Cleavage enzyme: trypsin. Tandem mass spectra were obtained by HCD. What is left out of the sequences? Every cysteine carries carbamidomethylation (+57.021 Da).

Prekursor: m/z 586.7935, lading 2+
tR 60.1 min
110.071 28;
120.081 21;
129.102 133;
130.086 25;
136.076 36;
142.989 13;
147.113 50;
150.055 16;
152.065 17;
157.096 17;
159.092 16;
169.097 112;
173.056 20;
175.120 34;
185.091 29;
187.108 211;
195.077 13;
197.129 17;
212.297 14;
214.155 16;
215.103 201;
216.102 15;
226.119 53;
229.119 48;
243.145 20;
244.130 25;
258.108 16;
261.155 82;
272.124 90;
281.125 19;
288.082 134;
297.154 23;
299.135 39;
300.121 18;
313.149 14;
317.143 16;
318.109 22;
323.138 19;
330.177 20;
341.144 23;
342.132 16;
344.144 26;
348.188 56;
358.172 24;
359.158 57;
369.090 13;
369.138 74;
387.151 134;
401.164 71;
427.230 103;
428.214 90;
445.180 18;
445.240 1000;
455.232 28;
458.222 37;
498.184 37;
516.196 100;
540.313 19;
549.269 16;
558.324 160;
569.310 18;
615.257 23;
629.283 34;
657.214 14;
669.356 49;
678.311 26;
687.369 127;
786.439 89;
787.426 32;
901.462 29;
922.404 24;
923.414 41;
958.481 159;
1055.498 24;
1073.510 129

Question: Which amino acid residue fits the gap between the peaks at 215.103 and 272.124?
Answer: The separation is 57.021, consistent with glycine (G) at residue mass 57.021.

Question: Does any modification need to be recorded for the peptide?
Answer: No modifications to list.

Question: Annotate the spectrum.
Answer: 129.102 [y1-H2O], 130.086 [y1-NH3], 147.113 [y1], 157.096 [int. PS-CO], 173.056 [int. DG], 185.091 [int. PS], 187.108 [a2], 215.103 [b2], 229.119 [int. VE], 243.145 [y2-H2O], 244.130 [a3], 261.155 [y2], 272.124 [b3], 281.125 [int. PSN-H2O], 288.082 [int. DGD], 299.135 [int. PSN], 330.177 [y3-H2O], 344.144 [int. DVE], 348.188 [y3], 359.158 [a4], 369.138 [b4-H2O], 387.151 [b4], 401.164 [int. GDVE], 427.230 [y4-H2O], 428.214 [y4-NH3], 445.240 [y4], 540.313 [y5-H2O], 558.324 [y5], 615.257 [b6], 669.356 [y6-H2O], 687.369 [y6], 786.439 [y7], 901.462 [y8], 958.481 [y9], 1055.498 [y10-H2O], 1073.510 [y10]

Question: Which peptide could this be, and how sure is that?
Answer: VDGDVEIPSNK
Conf.: near certain

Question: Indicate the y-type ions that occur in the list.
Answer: y1, y2, y3, y4, y5, y6, y7, y8, y9 and y10.

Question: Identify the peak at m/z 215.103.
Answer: The peak at m/z 215.103 belongs to b2, i.e. the first 2 residues (VD), charge 1+.

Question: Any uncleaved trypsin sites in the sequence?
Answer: Zero.